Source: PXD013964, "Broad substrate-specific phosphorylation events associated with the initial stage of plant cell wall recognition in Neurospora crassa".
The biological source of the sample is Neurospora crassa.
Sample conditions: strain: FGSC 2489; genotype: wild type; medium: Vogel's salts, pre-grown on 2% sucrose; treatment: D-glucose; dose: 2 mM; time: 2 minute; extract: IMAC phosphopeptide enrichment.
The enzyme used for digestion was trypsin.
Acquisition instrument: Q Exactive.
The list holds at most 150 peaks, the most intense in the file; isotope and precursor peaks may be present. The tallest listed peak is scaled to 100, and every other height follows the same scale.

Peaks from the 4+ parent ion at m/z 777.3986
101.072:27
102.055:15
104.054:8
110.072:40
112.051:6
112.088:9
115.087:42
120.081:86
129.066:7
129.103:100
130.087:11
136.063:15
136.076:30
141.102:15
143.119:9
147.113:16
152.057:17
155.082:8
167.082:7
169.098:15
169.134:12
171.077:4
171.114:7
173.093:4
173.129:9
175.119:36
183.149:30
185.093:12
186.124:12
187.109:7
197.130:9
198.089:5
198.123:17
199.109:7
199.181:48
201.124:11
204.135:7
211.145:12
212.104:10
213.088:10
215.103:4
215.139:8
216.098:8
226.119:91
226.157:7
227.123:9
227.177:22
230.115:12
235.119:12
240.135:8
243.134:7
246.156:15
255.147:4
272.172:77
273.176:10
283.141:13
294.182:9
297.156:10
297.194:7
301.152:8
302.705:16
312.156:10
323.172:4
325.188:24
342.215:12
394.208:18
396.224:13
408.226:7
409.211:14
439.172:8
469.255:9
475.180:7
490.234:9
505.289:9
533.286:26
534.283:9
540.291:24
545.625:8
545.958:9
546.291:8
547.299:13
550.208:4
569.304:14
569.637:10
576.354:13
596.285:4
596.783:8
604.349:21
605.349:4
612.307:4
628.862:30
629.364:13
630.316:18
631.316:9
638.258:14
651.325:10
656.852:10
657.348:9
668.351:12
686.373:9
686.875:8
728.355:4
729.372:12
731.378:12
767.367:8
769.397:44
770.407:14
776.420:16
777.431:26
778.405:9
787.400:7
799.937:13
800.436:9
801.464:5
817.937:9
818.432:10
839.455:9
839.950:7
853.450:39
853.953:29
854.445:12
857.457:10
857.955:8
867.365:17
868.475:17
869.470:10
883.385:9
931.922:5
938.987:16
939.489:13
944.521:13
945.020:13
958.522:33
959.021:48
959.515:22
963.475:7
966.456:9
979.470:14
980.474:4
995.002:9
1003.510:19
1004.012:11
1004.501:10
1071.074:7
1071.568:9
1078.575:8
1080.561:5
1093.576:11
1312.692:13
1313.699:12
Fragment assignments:
ion	m/z
Q immonium	101.072
H immonium	110.072
R-NH3 immonium	112.088
a2	141.102
b2	169.098
y1	175.119
y2-NH3	255.147
y2	272.172
y2 13C	273.176
TQA-H2O internal	283.141
b3	297.156
TQA internal	301.152
PPQ internal	323.172
PQV internal	325.188
PPQA internal	394.208
b4	396.224
y3	439.172
y4-H3PO4	469.255
a5	505.289
b5	533.286
y5-H3PO4	540.291
b15³⁺	545.625
b15³⁺ 13C	545.958
b15³⁺ 13C2	546.291
y10-H3PO4²⁺	547.299
y4-NH3	550.208
b16³⁺	569.304
b16³⁺ 13C	569.637
y10²⁺	596.285
PPQAPL internal	604.349
PPQAPL internal 13C	605.349
y5	638.258
b12²⁺	656.852
b12²⁺ 13C	657.348
y6-H3PO4	668.351
y13-NH3²⁺	728.355
b7	731.378
y7-H3PO4	769.397
y7-H3PO4 13C	770.407
b15²⁺	817.937
b15²⁺ 13C	818.432
b16²⁺	853.450
b16²⁺ 13C	853.953
y7	867.365
y8-H3PO4	868.475
b18²⁺	958.522
b18²⁺ 13C	959.021
b18²⁺ 13C2	959.515
y8	966.456
b20²⁺	1071.074
b20²⁺ 13C	1071.568
b10	1078.575
y10-H3PO4	1093.576
b12	1312.692
b12 13C	1313.699
Candidate: APQVHPTPHLPHPPQAPLPQVTQAQS(+79.97)PR
P(correct): 99%
Other contenders: none found
Modified residues: phosphorylation on S26 | Formula: C136H213N42O40P | Calculated mass: 3105.5662 Da | Backbone bonds with an ion: 16 of 27 | Protein: Bromo domain-containing protein (NCU09482, Q7SC01) | Observed mass: 3105.565 Da | Order taken from the database: A1-P2, P6-T7, P8-L10, P11-H12, P13-Q15, P17-L18, P19-Q20, T22-Q23, A24-Q25